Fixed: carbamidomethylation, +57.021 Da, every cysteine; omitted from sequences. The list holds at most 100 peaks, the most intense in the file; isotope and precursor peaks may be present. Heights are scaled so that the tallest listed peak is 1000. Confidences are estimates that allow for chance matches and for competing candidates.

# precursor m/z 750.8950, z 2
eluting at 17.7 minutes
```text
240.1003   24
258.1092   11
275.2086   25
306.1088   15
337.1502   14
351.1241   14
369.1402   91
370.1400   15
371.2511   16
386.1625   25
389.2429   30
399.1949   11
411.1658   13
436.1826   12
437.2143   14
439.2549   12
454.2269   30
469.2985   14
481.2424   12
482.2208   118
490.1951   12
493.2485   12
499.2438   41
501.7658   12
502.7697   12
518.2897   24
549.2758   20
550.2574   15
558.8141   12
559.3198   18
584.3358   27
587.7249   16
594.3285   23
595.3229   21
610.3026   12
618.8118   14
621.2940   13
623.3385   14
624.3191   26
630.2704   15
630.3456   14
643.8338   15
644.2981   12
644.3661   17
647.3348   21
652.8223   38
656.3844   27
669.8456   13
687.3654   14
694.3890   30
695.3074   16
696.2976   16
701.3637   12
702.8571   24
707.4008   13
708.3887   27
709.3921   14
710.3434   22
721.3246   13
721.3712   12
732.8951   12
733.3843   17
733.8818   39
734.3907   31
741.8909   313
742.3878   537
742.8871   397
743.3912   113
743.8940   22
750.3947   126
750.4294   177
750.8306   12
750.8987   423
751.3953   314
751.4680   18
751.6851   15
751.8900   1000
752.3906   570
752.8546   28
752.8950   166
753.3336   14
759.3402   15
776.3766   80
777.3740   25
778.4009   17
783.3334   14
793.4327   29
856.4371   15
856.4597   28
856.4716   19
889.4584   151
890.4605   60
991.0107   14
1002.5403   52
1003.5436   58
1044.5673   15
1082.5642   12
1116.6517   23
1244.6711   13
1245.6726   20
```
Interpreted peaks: 275.2086 (y2), 389.2429 (y3), 518.2897 (y4), 647.3348 (y5), 776.3766 (y6), 889.4584 (y7), 1002.5403 (y8), 501.7658 (y8++), 1244.6711 (y10), 386.1625 (b3), 499.2438 (b4), 759.3402 (y6-NH3), 240.1003 (b2-NH3), 369.1402 (b3-NH3), 481.2424 (b4-H2O), 482.2208 (b4-NH3), 594.3285 (b5-H2O), 707.4008 (b6-H2O), 708.3887 (b6-NH3), 741.8909 (precursor-H2O++), 742.3878 (precursor-NH3++), 750.8987 (precursor++), 258.1092 (internal QE), 469.2985 (internal EIII), 370.1400 (b3-NH3 isotope), 709.3921 (b6-NH3 isotope), 742.8871 (precursor-NH3++ isotope), 743.3912 (precursor-NH3++ 2nd isotope), 743.8940 (precursor-NH3++ 3rd isotope), 751.3953 (precursor++ isotope), 777.3740 (y6 isotope), 890.4605 (y7 isotope), 1003.5436 (y8 isotope)
Candidates, best first:
- QQEIIIEEENKK - confident
PTMs: none | Matched intensity: 50% | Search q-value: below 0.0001 | Measured neutral mass: 1499.775 Da | Order not fixed by the main ion series: none

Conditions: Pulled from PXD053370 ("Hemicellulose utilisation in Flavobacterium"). organism=Flavobacterium sp. F52. Sample conditions: strain: DSM2064 (UW101); material: whole cells; medium: minimal A medium with glucose. The digesting enzyme was trypsin. The peptides were measured on Orbitrap Fusion.